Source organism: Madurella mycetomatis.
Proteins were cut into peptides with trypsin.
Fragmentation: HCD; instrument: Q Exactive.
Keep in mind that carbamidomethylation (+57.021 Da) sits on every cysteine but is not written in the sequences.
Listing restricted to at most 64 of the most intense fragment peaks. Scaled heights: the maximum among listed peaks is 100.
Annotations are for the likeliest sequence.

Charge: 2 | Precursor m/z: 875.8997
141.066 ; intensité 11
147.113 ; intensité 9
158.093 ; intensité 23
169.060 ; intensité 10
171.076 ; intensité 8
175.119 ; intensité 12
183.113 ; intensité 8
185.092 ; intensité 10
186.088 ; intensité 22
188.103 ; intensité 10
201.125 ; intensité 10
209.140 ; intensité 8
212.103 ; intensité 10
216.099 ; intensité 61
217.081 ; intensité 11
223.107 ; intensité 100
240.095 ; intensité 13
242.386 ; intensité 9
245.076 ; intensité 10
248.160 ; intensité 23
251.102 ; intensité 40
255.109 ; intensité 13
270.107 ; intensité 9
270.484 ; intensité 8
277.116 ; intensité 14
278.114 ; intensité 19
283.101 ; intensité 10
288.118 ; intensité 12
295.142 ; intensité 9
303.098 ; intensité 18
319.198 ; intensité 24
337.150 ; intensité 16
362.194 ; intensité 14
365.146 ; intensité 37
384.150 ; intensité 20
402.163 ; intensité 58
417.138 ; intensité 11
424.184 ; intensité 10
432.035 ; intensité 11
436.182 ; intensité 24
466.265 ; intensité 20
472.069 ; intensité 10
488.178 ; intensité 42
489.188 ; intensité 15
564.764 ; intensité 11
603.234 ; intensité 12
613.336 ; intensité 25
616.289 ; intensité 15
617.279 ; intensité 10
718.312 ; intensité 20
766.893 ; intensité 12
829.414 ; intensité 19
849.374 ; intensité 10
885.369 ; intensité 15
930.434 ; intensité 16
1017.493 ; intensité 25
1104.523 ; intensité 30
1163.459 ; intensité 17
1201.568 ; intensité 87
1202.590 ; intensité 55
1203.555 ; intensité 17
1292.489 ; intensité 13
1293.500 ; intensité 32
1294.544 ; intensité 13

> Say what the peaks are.
147.113 [y1]; 248.160 [y2]; 319.198 [y3]; 466.265 [y4]; 613.336 [y5]; 829.414 [y7]; 1017.493 [y9]; 1104.523 [y10]; 1201.568 [y11]; 251.102 [b2]; 365.146 [b3]; 436.182 [b4]; 223.107 [a2]; 337.150 [a3]; 424.184 [int(EFF)]

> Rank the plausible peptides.
SYNANPSSTSEFFATK
Match confidence: 0.99

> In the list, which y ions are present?
y1, y2, y3, y4, y5, y7, y9, y10 and y11.